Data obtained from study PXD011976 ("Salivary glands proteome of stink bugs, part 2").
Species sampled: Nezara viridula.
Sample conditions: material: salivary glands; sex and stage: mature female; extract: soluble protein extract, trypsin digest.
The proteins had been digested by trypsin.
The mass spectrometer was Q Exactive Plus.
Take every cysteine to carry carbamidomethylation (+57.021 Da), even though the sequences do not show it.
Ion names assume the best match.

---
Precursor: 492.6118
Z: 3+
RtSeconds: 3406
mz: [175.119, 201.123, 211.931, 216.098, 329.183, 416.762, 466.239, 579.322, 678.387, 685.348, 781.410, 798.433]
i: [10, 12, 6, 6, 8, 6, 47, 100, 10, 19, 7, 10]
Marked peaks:
175.119 y1 +R
466.239 y4 +GYA
579.322 y5 +L
678.387 y6 +V
216.098 b2 +TN
329.183 b3 +I
685.348 b6 +IEN
798.433 b7 +L
781.410 b7-NH3
Putative peptide: TNIIENLVLGYAR
Match confidence: very high
Competing matches: n/a
Modifications: none; Calculated monoisotopic mass: 1474.8144 Da; Explained intensity: 90%; Cleavages seen: 7 of 12; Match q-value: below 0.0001; Residues the ladder does not order: T1-N2, I4-N6, G10-A12